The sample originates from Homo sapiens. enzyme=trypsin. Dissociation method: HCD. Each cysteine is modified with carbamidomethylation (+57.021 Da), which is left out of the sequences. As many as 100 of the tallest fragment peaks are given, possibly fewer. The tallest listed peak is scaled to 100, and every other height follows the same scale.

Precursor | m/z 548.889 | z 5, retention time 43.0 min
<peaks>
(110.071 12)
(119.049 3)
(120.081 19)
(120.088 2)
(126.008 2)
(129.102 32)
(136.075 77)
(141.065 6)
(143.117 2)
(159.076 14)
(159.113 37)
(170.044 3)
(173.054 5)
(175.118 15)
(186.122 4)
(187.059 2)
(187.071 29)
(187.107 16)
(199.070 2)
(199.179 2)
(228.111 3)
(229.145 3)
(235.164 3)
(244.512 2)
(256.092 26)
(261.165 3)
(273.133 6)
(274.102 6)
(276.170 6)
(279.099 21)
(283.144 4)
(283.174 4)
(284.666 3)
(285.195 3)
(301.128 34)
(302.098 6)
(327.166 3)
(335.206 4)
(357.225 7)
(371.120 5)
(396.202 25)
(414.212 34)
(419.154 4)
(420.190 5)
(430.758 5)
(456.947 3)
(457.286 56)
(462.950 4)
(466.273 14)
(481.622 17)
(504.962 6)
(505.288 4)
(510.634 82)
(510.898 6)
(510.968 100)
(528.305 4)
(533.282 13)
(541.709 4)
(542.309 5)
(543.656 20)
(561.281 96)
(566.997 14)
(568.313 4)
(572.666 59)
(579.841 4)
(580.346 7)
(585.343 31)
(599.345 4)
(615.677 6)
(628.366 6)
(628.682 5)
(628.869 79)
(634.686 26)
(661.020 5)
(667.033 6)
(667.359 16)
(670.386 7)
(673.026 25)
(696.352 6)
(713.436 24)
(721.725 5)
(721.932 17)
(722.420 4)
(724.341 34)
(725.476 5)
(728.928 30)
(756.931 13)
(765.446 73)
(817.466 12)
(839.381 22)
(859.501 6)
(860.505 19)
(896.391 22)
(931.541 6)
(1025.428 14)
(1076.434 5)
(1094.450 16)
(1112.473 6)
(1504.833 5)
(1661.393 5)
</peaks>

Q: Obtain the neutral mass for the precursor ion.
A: Evaluating 5 × (m/z − 1.00728) gives 2739.409 Da.

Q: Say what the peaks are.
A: y1 (175.118), y4 (457.286), y4²⁺ (229.145), y5 (585.343), y6 (713.436), y6²⁺ (357.225), y7 (860.505), y7²⁺ (430.758), y8 (931.541), y8²⁺ (466.273), y10²⁺ (579.841), y13²⁺ (721.932), y13³⁺ (481.622), y14²⁺ (765.446), y14³⁺ (510.634), y15³⁺ (543.656), y16³⁺ (572.666), y17³⁺ (615.677), y18³⁺ (634.686), y19³⁺ (673.026), b2 (301.128), b3 (414.212), b4 (561.281), b5 (724.341), b6 (839.381), b6²⁺ (420.190), b7 (896.391), b8 (1025.428), b9 (1112.473), y5-NH3 (568.313), y5-NH3²⁺ (284.666), y14-NH3²⁺ (756.931), b3-H2O (396.202), b9-H2O (1094.450), a2 (273.133), a4 (533.282), a5 (696.352), int GE-CO (159.076), int SV-CO (159.113), int DG (173.054), int GK (186.122), int GE (187.071), int SV (187.107), int GES-H2O (256.092), int GES (274.102), int FK (276.170), int PGK (283.174), int DGE (302.098), immonium H (110.071), immonium F (120.081), immonium Y (136.075), y14³⁺ isotope (510.968)

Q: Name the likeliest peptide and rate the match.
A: HYLFYDGESVSGKVNLAFKQPGKR (confidence 0.99)